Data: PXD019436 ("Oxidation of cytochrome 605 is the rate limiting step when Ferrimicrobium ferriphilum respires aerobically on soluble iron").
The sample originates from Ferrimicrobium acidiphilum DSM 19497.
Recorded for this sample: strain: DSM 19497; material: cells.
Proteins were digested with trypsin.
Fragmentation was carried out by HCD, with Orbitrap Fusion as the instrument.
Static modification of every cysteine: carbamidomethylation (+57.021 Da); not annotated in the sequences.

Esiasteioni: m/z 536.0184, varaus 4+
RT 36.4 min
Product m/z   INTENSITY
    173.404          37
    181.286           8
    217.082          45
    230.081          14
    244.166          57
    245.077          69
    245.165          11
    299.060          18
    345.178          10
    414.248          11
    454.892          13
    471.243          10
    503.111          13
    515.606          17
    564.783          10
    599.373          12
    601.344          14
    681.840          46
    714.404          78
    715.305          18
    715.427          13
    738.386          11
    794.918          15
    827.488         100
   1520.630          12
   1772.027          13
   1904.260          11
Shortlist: {"YM(+15.99)ELLIPHFYEYHTLR": "90%"}
Mods: oxidation on M2 | Theoretical neutral mass: 2140.0452 Da | Matched intensity: 14% | Backbone bonds with an ion: 4 of 15 | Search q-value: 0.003 | Source protein: Proline iminopeptidase (fpaP, A0A0D8FUQ1) | Neutral mass: 2140.044 Da | Order not shown by the fragments: Y1-L4, P7-H8, F9-R16
Fragment ions: {"y10+++": 454.89, "y8++": 564.78, "y10++": 681.84, "y11++": 738.39, "y12++": 794.92}